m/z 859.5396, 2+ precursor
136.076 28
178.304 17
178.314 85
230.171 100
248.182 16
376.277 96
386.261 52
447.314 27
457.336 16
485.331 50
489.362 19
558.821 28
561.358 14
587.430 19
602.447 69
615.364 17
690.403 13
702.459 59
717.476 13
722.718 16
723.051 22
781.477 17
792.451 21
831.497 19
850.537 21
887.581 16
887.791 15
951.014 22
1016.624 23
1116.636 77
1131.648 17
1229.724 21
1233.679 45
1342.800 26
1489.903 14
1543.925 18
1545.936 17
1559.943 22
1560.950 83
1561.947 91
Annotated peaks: 376.277 y1 +K[+229.1629] | 489.362 y2 +L | 602.447 y3 +L | 717.476 y4 +D | 887.581 y6 +GI | 1016.624 y7 +E | 1131.648 y8 +D | 587.430 b1 +[+229.1629]-K[+229.1629] | 702.459 b2 +D | 831.497 b3 +E | 1116.636 b6 +GID | 558.821 b6^2 | 1229.724 b7 +L | 615.364 b7^2 | 1342.800 b8 +L | 850.537 precursor-18^2 | 230.171 cleaved tag
Leading candidate: [+229.1629]-K[+229.1629]DEGIDLLK[+229.1629] (99%)
Modifications: a TMT 6/10/11-plex tag on the N-terminus, a TMT 6/10/11-plex tag on K1 and a TMT 6/10/11-plex tag on K9
Molecular formula: C69[13C]12H139N14[15N]3O22
Monoisotopic mass: 1717.0594 Da
Explained intensity: 47%
Neutral mass: 1717.065 Da

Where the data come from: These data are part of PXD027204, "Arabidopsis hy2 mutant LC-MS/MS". Organism: Arabidopsis thaliana. The enzyme used for digestion was trypsin. Run on Orbitrap Fusion Lumos, fragmented with HCD.